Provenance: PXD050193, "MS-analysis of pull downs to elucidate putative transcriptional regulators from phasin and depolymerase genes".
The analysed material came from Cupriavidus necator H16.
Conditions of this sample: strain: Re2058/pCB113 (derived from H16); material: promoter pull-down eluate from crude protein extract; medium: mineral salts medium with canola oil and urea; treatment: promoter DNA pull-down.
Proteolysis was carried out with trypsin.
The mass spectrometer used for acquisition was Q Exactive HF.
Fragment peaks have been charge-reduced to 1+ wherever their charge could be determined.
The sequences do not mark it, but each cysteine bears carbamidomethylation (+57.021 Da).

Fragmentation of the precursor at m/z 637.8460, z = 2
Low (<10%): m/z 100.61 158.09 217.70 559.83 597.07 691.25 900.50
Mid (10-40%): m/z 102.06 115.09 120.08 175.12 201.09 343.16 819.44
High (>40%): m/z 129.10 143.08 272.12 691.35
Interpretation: AAEALKPANSFR (confidence 0.99)
Calculated mass: 1273.6779 Da; Precursor mass error: -0.3 ppm; Cleavages seen: 6 of 11; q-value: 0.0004; Source protein: 2-isopropylmalate synthase (leuA, Q0KCT8); Measured neutral mass: 1273.677 Da
Fragment ions: [(175.12, "y(1) +R"), (691.35, "y(6)"), (819.44, "y(7) +K"), (143.08, "b(2) +AA"), (272.12, "b(3) +E"), (343.16, "b(4) +A"), (158.09, "y(1)-NH3"), (115.09, "a(2)"), (201.09, "AE internal"), (102.06, "imm E"), (120.08, "imm F")]